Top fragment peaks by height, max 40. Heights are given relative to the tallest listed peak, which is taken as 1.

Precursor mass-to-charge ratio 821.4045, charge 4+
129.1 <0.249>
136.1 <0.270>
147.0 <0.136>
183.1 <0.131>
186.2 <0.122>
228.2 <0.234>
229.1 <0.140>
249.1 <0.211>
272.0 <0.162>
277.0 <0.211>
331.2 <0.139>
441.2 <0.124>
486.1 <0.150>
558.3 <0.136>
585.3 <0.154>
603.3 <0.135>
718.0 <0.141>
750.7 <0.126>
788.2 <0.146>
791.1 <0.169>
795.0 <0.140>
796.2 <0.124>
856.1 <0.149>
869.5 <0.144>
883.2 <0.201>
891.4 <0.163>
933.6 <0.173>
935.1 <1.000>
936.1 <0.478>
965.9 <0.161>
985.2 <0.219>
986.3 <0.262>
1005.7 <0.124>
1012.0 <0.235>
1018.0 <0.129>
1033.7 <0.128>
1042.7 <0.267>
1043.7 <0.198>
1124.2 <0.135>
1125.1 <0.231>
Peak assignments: 147.0 -> y1 +K, 331.2 -> y3 +LA, 935.1 -> y17++, 1042.7 -> y19++ +NT, 1124.2 -> y20++ +Y, 788.2 -> y21+++ +D, 277.0 -> b2 +EF, 603.3 -> b5 +LNV, 129.1 -> y1-H2O, 1033.7 -> y19-H2O++, 486.1 -> b4-H2O, 585.3 -> b5-H2O, 249.1 -> a2, 136.1 -> immonium Y
First choice: EFLNVFGNDYNTPDGTGVRDYIHIVDLAK 0.90
Backbone bonds with an ion: 8 of 28 | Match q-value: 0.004 | Residues whose order the peaks leave open: E1-F2, L3-V5, F6-N8, N11-T12, P13-D26, L27-A28

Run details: The sample was taken from Xenopus laevis. Conditions of this sample: material: egg extract; extract: biotinylated H3.3 N-terminal tail peptide pull-down, streptavidin beads. The digestion used trypsin. Data were collected with HCD fragmentation on Orbitrap Fusion. Expect fragment mass errors of up to 0.5 m/z.